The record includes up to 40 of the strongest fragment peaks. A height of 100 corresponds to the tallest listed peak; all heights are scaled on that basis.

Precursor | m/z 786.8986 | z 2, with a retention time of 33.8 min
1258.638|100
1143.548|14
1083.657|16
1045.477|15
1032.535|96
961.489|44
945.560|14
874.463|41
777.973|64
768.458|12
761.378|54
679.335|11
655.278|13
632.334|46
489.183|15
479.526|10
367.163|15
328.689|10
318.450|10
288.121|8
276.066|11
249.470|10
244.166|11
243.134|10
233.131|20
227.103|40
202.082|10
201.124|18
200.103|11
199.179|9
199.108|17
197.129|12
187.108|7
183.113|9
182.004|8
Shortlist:
1) ISNPEASIESLQER - very strong
Mods: none; Chemical formula: C65H109N19O26; Theoretical neutral mass: 1571.7791 Da; Precursor error: +2.2 ppm; Intensity explained: 63%; Bond coverage: 7 of 13; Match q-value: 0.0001; Order not shown by the fragments: I1-S2, P4-E5, S10-R14
Peak labels: y11 (1258.64) | y9 (1032.54) | y6 (761.38) | y5 (632.33) | y8 (961.49) | y7 (874.46) | int. PE (227.10) | b2 (201.12) | int. PE-CO (199.11) | y10-H2O (1143.55) | int. IE (243.13) | int. SN (202.08) | b2-H2O (183.11) | int. EAS (288.12)

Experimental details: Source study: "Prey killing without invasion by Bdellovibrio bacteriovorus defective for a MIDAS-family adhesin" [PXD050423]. Experimental condition: organism: Escherichia coli prey with Bdellovibrio bacteriovorus predator; strain: B. bacteriovorus HD100 Δbd0875 on E. coli S17-1; material: empty bdelloplasts enriched by Percoll gradient; genotype: predator deletion of bd0875 (MIDAS adhesin). The proteins were cleaved with trypsin. Instrument used: Q Exactive. Fragmentation used: HCD.